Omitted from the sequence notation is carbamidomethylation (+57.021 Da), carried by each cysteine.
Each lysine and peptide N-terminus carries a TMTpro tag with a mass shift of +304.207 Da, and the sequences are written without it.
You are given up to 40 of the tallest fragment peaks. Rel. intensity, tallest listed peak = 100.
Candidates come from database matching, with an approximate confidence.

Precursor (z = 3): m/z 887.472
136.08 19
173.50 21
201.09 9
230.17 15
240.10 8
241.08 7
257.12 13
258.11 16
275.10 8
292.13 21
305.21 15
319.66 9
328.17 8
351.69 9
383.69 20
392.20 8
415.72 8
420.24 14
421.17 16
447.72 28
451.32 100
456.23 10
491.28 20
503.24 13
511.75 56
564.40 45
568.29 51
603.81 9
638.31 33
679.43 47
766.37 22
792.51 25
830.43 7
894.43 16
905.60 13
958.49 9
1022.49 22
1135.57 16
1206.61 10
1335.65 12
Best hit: DAM[+15.9949]QQQLAEYQELLDIK, probability 99%
Modified residues: oxidation on M3
Chemical formula: C104[13C]14H192N24[15N]4O38S
Theoretical neutral mass: 2659.4024 Da
Cleavages seen: 14 of 16
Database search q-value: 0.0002
Protein: Lamin B2 (Lmnb2, D3ZLC1)
Protein positions: 361-377
Peak assignments: y1 at 451.32, y2 at 564.40, y3 at 679.43, y4 at 792.51, y5 at 905.60, b1 at 420.24, b2 at 491.28, b3 at 638.31, b4 at 766.37, b5 at 894.43, b6 at 1022.49, b7 at 1135.57, b8 at 1206.61, b9 at 1335.65, b5-64 at 830.43, b6-64 at 958.49, internal AE at 201.09, internal QE-18 at 240.10, internal QQ at 257.12, internal QE at 258.11, internal YQ at 292.13, internal EYQ at 421.17, Y immonium at 136.08, cleaved tag at 305.21

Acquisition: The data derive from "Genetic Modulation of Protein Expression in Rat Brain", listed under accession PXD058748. The sample was prepared from Rattus norvegicus. Experimental condition: material: whole brain. The digesting enzyme was trypsin. Instrument: Orbitrap Fusion (fragmentation by HCD).